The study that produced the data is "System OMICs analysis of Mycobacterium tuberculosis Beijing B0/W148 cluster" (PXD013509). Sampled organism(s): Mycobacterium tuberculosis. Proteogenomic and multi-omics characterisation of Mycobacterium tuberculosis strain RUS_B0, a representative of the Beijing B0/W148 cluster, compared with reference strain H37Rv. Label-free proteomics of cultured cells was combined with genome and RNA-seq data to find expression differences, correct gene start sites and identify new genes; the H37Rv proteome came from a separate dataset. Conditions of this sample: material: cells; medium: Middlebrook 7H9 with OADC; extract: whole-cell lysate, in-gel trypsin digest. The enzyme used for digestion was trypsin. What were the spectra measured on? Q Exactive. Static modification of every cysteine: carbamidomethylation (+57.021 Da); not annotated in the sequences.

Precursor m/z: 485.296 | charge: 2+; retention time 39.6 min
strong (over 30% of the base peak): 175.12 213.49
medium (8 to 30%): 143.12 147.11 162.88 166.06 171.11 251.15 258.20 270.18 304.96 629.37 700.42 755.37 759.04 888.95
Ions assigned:
y1 175.12
a2 143.12
y8 700.42
y7 629.37
b3 270.18
b2 171.11
Suggested sequence: GLVAGGGGLLR 0.90
Modifications: none | Chemical formula: C42H76N14O12 | Explained intensity: 37% | Bonds covered: 4 of 10 | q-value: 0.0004 | Species: Mycobacterium tuberculosis | Measured neutral mass: 968.577 Da